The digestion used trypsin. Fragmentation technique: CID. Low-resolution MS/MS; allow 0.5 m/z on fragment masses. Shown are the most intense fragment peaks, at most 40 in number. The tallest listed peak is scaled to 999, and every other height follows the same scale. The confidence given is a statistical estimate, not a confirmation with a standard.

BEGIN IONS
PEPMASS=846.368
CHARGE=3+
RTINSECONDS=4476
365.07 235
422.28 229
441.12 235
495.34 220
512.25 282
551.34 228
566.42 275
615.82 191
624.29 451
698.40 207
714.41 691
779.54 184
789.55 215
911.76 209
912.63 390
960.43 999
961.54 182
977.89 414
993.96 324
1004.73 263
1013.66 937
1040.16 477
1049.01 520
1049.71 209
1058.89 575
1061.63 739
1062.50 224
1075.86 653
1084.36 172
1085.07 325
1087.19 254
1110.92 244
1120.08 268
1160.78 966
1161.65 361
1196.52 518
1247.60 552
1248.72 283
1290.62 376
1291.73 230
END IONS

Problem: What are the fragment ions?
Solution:
  422.28 y4
  551.34 y5
  714.41 y6
  960.43 y8
  1061.63 y9
  1247.60 y10
  624.29 y10++
  977.89 y16++
  1013.66 y17++
  1049.01 y18++
  1084.36 y19++
  1120.08 y20++
  512.25 b6
  698.40 b8
  1290.62 b13
  789.55 b15++
  912.63 b17++
  993.96 b18++
  1058.89 b19++
  1087.19 b20++
  1160.78 b21++
  495.34 b6-NH3
  566.42 b7-NH3
  961.54 y8 13C
  1062.50 y9 13C
  1248.72 y10 13C
  1291.73 b13 13C

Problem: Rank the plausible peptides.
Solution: {"ANLAAAADGENYEWTDMYEGFAK": "99%"}

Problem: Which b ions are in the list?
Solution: b6, b8, b13, b15, b17, b18, b19, b20 and b21.

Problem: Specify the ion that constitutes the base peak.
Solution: Ion: y8. m/z: 960.43. Corresponds to the last 8 residues (DMYEGFAK), charge 1+.

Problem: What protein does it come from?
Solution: Rubrerythrin (SAMN02745229_01970, A0A1M5Z3B4, Butyrivibrio fibrisolvens), residues 125 to 147.

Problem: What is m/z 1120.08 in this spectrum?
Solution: Ion: y20++. m/z: 1120.08. Corresponds to the last 20 residues (AAAADGENYEWTDMYEGFAK), charge 2+.